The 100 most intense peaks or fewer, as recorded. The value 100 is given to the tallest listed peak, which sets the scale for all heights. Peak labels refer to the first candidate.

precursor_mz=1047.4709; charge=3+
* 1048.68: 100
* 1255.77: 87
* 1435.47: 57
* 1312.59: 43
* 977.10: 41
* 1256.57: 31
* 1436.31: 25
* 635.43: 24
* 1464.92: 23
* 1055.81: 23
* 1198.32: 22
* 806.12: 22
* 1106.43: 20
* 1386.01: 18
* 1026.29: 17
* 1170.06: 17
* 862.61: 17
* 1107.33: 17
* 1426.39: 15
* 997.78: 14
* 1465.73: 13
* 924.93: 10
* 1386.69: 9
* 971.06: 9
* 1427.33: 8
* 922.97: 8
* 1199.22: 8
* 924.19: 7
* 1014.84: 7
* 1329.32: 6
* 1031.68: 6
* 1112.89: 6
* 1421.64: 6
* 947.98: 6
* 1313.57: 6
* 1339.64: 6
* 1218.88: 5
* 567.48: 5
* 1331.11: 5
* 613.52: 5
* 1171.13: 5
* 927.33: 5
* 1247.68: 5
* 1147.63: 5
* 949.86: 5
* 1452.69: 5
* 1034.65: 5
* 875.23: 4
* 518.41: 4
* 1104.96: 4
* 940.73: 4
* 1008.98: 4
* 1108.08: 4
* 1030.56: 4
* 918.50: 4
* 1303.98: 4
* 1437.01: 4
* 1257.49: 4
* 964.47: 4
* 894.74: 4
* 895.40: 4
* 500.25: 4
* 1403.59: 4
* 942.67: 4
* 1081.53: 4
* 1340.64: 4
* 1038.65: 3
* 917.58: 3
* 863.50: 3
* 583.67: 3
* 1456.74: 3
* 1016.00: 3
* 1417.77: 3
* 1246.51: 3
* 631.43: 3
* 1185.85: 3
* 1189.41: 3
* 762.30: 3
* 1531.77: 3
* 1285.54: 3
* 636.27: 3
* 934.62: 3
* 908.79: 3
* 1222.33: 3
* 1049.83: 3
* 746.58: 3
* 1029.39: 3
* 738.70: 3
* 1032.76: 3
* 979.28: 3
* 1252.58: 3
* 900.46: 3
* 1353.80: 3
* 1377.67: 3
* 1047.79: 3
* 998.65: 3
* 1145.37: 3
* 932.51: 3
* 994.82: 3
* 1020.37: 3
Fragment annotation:
y15²⁺ 806.12
y16²⁺ 862.61
y19²⁺ 997.78
y20²⁺ 1055.81
y22²⁺ 1170.06
y23²⁺ 1198.32
y24²⁺ 1255.77
y26²⁺ 1386.01
y28²⁺ 1464.92
y28³⁺ 977.10
b5 518.41
b6 631.43
b14 1417.77
b28²⁺ 1435.47
b28-H2O²⁺ 1426.39
Possible sequences:
  VLSAM(+15.99)INGNDDN(+0.98)GVISGNWSGDYSGGRDPR: moderate
  VLSAM(+15.99)IN(+0.98)GNDDNGVISGNWSGDYSGGRDPR: very weak
  VLSAM(+15.99)INGN(+0.98)DDNGVISGNWSGDYSGGRDPR: very weak
From protein: protein-glutamine gamma-glutamyltransferase (TGM3, F6YMM5)

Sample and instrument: Source organism: Equus caballus. The enzyme used for digestion was trypsin. Instrument for these spectra: Orbitrap Fusion. Expect fragment mass errors of up to 0.5 m/z.